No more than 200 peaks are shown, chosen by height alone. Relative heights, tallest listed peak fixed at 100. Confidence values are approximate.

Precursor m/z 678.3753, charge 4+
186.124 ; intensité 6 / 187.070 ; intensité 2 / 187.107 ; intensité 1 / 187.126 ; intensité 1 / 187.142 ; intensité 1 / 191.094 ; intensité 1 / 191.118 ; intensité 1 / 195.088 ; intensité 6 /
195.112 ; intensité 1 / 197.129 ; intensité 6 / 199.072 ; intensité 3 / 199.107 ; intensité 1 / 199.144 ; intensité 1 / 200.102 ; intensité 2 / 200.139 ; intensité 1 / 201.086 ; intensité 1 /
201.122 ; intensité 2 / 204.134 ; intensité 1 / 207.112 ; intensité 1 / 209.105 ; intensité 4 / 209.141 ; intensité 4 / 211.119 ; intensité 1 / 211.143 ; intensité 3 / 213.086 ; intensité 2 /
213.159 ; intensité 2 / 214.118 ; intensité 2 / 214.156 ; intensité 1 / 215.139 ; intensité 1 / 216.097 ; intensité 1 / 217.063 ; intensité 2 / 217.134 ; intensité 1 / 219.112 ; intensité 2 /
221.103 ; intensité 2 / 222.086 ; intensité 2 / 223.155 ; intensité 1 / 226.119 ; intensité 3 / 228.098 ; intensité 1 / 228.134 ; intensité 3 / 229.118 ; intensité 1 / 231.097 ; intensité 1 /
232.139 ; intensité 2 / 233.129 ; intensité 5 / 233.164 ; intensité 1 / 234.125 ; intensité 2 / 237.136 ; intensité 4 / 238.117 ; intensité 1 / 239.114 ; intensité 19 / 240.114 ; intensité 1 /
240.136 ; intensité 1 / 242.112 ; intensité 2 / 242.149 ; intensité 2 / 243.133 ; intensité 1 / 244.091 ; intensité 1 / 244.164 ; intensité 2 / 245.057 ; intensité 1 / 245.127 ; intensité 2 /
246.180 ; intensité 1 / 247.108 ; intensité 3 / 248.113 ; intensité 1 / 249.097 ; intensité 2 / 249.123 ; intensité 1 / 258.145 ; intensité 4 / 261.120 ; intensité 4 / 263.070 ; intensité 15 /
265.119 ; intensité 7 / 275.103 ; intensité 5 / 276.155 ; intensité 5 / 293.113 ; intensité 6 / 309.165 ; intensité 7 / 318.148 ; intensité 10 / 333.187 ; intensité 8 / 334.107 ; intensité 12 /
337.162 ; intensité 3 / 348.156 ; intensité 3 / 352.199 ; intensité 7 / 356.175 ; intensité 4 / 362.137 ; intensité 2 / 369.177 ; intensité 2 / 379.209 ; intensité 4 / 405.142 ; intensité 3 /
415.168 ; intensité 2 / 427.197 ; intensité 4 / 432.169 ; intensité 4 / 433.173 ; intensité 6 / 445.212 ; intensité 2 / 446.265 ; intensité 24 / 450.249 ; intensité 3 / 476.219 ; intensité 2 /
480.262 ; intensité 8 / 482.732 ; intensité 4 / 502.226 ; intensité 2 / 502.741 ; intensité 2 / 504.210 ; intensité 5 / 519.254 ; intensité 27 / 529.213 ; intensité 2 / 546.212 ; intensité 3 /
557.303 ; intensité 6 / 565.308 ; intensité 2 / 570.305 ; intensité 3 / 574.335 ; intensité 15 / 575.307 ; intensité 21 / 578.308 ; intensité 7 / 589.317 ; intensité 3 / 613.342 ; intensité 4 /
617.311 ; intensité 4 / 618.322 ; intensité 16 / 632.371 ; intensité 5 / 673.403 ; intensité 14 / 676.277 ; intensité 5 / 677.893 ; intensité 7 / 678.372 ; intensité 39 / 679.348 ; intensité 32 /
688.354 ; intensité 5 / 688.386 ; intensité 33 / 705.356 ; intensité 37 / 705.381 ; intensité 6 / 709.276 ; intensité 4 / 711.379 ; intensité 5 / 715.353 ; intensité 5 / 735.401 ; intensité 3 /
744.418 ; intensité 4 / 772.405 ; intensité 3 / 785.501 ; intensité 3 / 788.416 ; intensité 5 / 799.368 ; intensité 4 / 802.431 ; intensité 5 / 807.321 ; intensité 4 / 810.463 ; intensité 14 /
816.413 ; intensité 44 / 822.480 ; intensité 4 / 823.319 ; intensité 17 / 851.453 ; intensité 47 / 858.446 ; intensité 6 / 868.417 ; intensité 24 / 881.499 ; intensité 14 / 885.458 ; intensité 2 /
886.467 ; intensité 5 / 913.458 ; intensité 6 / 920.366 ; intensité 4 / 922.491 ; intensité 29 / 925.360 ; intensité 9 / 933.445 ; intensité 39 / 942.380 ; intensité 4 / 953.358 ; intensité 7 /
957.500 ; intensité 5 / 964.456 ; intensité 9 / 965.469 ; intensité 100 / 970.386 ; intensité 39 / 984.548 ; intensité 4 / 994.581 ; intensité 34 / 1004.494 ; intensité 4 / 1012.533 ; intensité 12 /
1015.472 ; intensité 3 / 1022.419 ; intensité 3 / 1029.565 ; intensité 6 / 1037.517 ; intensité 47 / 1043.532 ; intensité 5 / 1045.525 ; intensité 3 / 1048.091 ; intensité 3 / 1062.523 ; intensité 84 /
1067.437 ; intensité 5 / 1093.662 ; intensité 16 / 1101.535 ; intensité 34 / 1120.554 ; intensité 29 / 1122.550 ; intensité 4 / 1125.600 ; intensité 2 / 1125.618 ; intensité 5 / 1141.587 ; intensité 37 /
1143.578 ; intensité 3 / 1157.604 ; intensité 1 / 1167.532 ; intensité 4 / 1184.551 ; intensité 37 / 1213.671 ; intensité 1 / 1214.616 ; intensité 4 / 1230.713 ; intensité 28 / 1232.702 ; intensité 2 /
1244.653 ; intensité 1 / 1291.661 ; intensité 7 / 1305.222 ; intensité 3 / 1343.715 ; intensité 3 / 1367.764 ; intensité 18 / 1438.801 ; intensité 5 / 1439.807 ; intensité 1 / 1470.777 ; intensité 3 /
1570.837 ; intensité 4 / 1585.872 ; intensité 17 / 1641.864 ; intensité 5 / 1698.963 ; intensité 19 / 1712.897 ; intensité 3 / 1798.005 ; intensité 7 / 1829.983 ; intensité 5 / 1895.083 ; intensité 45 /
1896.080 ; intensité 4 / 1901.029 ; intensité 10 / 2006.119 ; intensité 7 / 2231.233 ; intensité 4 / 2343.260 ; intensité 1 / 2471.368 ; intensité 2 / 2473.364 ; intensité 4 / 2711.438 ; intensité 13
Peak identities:
211.119 → a2
221.103 → b2-H2O
239.114 → b2
245.127 → y2-NH3
309.165 → b5 2+
337.162 → internal-QHA
352.199 → b3
356.175 → internal-FAH
379.209 → internal-HLQ
446.265 → y4
450.249 → internal-LQHA
480.262 → b4
557.303 → y5-NH3
574.335 → y5
617.311 → b5
632.371 → y17 3+
673.403 → y6
688.354 → b6
711.379 → y13-NH3 2+
744.418 → y20 3+
788.416 → a7
810.463 → y7
816.413 → b7
881.499 → y8
913.458 → b8
994.581 → y9
1012.533 → b9
1093.662 → y10
1125.618 → b10
1213.671 → y11-NH3
1230.713 → y11
1305.222 → y23 2+
1343.715 → b12
1367.764 → y12
1438.801 → y13
1439.807 → y13 13C
1585.872 → y14
1698.963 → y15
1798.005 → y16
1829.983 → b16
1895.083 → y17
1896.080 → y17 13C
1901.029 → b17
2006.119 → y18-NH3
2231.233 → y20
Best match: THLQHAQPVLFAHHVLAHVQALSR
Conf.: very high
Modifications: none; Molecular formula: C123H192N40O30; Calculated monoisotopic mass: 2709.4728 Da; Precursor mass error: -0.3 ppm; Intensity explained: 28%; Taxon: Streptomyces rimosus; Stretches of unproven order: A21-R24

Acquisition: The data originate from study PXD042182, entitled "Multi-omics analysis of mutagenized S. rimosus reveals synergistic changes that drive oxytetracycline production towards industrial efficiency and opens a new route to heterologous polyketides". This sample is of Streptomyces rimosus subsp. rimosus origin. Sample details: material: cells. Digestion was done with trypsin. These spectra were measured on Q Exactive HF. The peak lists were processed by MaxQuant, which moves fragments of known charge to their 1+ m/z.